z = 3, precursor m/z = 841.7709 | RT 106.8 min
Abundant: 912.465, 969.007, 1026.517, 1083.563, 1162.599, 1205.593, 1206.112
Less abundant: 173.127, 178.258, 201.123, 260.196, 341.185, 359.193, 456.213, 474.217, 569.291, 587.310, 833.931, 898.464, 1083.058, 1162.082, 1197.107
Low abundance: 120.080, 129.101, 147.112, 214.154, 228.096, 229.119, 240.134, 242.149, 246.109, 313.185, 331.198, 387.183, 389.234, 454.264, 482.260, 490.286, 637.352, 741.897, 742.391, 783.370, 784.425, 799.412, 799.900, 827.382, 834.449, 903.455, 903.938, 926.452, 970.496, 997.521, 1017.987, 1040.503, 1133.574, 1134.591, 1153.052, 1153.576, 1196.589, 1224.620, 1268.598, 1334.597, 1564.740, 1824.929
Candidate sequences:
1) ISGTIDIPEDRSELVNFFTELK 99%
PTMs: none
Precursor mass error: +0.2 ppm
Bonds covered: 17 of 21
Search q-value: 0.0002
Order taken from the database: P8-E9, R11-L14
Fragment annotation: 147.112 y1; 260.196 y2; 389.234 y3; 490.286 y4; 637.352 y5; 784.425 y6; 898.464 y7; 997.521 y8; 741.897 y12^2+; 799.412 y13^2+; 912.465 y15^2+; 969.007 y16^2+; 1026.517 y17^2+; 1083.058 y18^2+; 1133.574 y19^2+; 1162.082 y20^2+; 1205.593 y21^2+; 201.123 b2; 359.193 b4; 587.310 b6; 129.101 y1-18; 903.455 y15-18^2+; 903.938 y15-17^2+; 1017.987 y17-17^2+; 1153.576 y20-17^2+; 1196.589 y21-18^2+; 1197.107 y21-17^2+; 240.134 b3-18; 341.185 b4-18; 454.264 b5-18; 569.291 b6-18; 173.127 a2; 331.198 a4; 228.096 internal SGT-18; 229.119 internal ID; 246.109 internal SGT; 387.183 internal GTID; 120.080 immonium F; 1083.563 y18^2+ 13C

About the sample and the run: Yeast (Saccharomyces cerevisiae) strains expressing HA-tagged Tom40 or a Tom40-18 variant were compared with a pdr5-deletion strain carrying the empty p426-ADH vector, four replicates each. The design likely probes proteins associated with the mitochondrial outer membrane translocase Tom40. Sample conditions: organism: Saccharomyces cerevisiae. enzyme=trypsin. Precursors were fragmented using HCD.